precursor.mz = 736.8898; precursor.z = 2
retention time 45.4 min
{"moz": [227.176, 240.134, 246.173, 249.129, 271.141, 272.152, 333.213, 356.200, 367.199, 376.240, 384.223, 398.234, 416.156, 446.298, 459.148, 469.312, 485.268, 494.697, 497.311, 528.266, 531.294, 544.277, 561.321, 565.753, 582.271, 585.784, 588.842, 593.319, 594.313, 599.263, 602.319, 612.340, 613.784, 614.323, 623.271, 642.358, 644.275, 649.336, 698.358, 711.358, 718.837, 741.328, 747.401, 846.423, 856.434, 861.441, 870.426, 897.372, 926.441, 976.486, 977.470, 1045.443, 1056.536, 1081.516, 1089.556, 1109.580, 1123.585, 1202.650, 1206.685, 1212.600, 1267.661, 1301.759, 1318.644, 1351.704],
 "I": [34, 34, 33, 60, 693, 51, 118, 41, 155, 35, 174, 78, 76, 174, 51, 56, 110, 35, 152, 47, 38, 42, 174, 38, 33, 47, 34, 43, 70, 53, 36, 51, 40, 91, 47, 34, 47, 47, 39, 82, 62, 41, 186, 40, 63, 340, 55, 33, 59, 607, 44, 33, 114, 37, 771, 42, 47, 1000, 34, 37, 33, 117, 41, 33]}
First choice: NGVILDNWDLSVK, 99%
Mods: none
Formula: C66H105N17O21
Precursor error: -1.4 ppm
Intensity explained: 69%
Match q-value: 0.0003
From protein: Chemotaxis protein MotB (SAMN05444388_11065, A0A1M5SNU0)
Position in protein: 195-207
Order taken from the database: N1-V3, S11-K13
Fragment assignments: 227.18 [int(IL)], 271.14 [b3], 333.21 [y3], 367.20 [b4-NH3], 384.22 [b4], 416.16 [int(DNW)], 446.30 [y4], 469.31 [a5], 497.31 [b5], 561.32 [y5], 593.32 [y10-NH3^2], 594.31 [b6-H2O], 612.34 [b6], 642.36 [y11-H2O^2], 747.40 [y6], 861.44 [y7], 976.49 [y8], 1089.56 [y9], 1202.65 [y10]

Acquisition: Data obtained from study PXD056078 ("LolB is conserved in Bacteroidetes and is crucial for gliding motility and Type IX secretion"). Taxon: Flavobacterium johnsoniae. Cleaved with trypsin. Spectrometer: timsTOF Pro.